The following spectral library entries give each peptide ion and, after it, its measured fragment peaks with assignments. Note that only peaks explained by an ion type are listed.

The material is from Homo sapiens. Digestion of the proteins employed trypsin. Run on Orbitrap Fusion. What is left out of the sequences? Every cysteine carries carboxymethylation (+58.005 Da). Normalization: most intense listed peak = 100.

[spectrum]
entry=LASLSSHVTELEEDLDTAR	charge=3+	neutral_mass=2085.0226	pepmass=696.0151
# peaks
    110.072   23% immonium H
    157.134   85% a2+
    158.093   20% y1-NH3+
    173.129   100% int(SL-CO)
    175.121   22% y1+
    185.129   63% b2+
    201.124   41% int(SL)
    215.141   29% int(EL-CO)
    243.136   24% int(EL)
    272.161   29% b3+
    347.205   59% y3+
    462.233   74% y4+
    575.316   74% y5+
    690.345   93% y6+
    819.387   81% y7+
    948.443   50% y8+
    951.466   75% y17++
    1025.535   37% b10+
    1138.608   28% b11+
    1291.595   64% y11+
Reliability: almost certain, 99%

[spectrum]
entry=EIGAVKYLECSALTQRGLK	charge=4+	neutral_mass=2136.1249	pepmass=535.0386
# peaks
    129.102   100% y1-H2O+
    136.076   78% immonium Y
    147.113   33% y1+
    215.140   87% a2+
    225.125   22% b2-H2O+
    282.146   17% b3-H2O+
    351.720   16% y6++
    353.185   22% b4-H2O+
    408.258   23% y7++
    443.778   17% y8++
    452.257   17% b5-H2O+
    487.300   22% y9++
    487.798   23% y9++ isotope
    556.635   24% y14+++
    567.803   44% y10++
    601.375   14% y5+
    623.321   18% y11-H2O++
    632.340   100% y17+++
    685.405   14% y6-NH3+
    688.867   52% y12++
    702.428   69% y6+
    743.415   28% b7-H2O+
    761.415   16% b7+
    761.895   16% y13-NH3++
    770.405   58% y13++
    770.903   78% y13++ isotope
    815.521   19% y7+
    834.457   22% y14++
Reliability: almost certain, 99%

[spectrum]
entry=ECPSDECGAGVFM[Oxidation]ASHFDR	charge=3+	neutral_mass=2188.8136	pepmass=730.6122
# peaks
    120.081   23% immonium F
    157.098   30% int(GV)
    175.120   37% y1+
    185.093   28% int(PS)
    263.071   89% a2+
    273.056   19% b2-H2O+
    282.110   33% int(PSD-H2O)
    290.148   14% y2+
    291.067   36% b2+
    300.121   51% int(PSD)
    429.165   41% int(PSDE)
    437.218   31% y3+
    440.196   9% y7++
    481.734   14% y8-CH4SO++
    513.731   33% y8++
    559.777   8% y10-CH4SO++
    574.278   34% y4+
    590.182   12% b5+
    591.777   30% y10++
    623.808   12% y12-CH4SO++
    627.296   13% y11++
    633.932   100% y17+++
    655.806   34% y12++
    661.311   50% y5+
    704.313   16% y13-CH4SO++
    732.348   65% y6+
    736.315   45% y13++
    791.834   15% y14-H2O++
    800.836   21% y14++
    801.337   23% y14++ isotope
    815.385   31% y7-CH4SO+
    826.350   14% y15-CH4SO++
    858.348   34% y15++
    869.864   18% y16-CH4SO++
    870.368   21% y16-CH4SO++ isotope
    879.385   31% y7+
    892.860   10% y16-H2O++
    893.364   13% y16-H2O++ isotope
    901.867   46% y16++
    902.367   55% y16++ isotope
    918.393   26% y17-CH4SO++
    950.393   41% y17++
    950.894   57% y17++ isotope
    962.454   47% y8-CH4SO+
    1026.453   65% y8+
    1118.543   17% y10-CH4SO+
    1182.543   25% y10+
    1310.595   8% y12+
Reliability: almost certain, 99%